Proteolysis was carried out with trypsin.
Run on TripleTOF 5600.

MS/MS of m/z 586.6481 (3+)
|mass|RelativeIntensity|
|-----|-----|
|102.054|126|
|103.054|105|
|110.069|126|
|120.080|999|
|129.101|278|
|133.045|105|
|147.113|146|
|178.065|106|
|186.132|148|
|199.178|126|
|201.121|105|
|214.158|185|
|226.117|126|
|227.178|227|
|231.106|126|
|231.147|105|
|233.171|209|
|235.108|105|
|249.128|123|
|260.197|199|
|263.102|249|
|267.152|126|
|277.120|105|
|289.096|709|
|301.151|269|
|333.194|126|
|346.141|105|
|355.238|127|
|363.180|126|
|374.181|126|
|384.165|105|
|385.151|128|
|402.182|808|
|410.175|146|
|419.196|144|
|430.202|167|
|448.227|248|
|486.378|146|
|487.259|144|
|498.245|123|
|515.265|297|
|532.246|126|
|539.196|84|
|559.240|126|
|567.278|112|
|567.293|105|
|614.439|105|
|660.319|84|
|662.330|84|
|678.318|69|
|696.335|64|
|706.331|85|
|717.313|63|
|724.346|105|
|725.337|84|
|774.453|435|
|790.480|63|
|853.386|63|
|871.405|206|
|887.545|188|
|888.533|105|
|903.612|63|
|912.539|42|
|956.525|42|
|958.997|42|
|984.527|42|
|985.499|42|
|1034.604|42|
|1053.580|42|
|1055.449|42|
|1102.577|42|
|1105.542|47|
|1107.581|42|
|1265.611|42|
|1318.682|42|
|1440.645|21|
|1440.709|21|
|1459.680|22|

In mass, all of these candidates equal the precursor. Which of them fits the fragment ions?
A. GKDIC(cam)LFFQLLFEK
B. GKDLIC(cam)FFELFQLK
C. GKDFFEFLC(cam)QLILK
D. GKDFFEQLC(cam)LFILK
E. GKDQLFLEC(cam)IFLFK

The answer is C.

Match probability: 0.99
Peak assignments: imm. E 102.054; imm. F 120.080; imm. C(cam) 133.045; y1 147.113; y2 260.197; b3 301.151; LC(cam)Q internal 402.182; b4-H2O 430.202; b4 448.227; LC(cam)QL internal 515.265; b6-H2O 706.331; y6 774.453; b7-H2O 853.386; b7 871.405; y7 887.545; y8 1034.604